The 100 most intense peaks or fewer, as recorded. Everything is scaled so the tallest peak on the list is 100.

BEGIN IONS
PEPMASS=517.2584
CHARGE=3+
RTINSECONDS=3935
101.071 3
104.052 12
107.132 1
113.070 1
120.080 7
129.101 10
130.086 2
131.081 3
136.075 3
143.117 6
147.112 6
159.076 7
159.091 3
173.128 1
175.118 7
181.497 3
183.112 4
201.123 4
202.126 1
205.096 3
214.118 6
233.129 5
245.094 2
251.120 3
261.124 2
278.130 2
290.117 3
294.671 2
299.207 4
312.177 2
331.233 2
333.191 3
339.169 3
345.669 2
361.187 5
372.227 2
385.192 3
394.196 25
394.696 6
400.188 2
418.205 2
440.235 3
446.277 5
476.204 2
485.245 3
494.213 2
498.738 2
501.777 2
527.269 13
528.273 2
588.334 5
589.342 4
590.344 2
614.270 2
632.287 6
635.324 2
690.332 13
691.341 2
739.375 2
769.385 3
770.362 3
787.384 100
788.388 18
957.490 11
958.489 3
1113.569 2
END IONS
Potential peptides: {"TGMFGVGIPYSQHR": "firm"}
Formula: C69H104N20O19S
Share of listed intensity explained: 73%
Bonds covered: 10 of 13
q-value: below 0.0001
Protein: Transmembrane protein (TGME49_233220, S8F2E2)
Protein positions: 1050-1063
Taxon: Toxoplasma gondii
Neutral mass: 1548.753 Da
Ions assigned: 101.071: imm Q, 104.052: imm M, 120.080: imm F, 131.081: a2, 136.075: imm Y, 159.076: b2, 175.118: y1, 205.096: internal FG, 214.118: internal GVG, 233.129: internal PY-CO, 261.124: internal PY, 290.117: b3, 312.177: y2, 345.669: y5^2+, 361.187: internal FGVG, 385.192: y6-H2O^2+, 394.196: y6^2+, 394.696: y6^2+ 13C, 440.235: y3, 527.269: y4, 528.273: y4 13C, 632.287: b7-H2O, 690.332: y5, 691.341: y5 13C, 770.362: y6-NH3, 787.384: y6, 788.388: y6 13C, 957.490: y8, 958.489: y8 13C, 1113.569: y10

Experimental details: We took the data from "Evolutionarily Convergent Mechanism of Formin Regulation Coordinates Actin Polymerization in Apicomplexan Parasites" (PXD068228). Species of origin: Toxoplasma gondii ME49. Sample conditions: strain: ME49; extract: in-gel tryptic digest. Protease used: trypsin. Data acquired on Orbitrap Eclipse.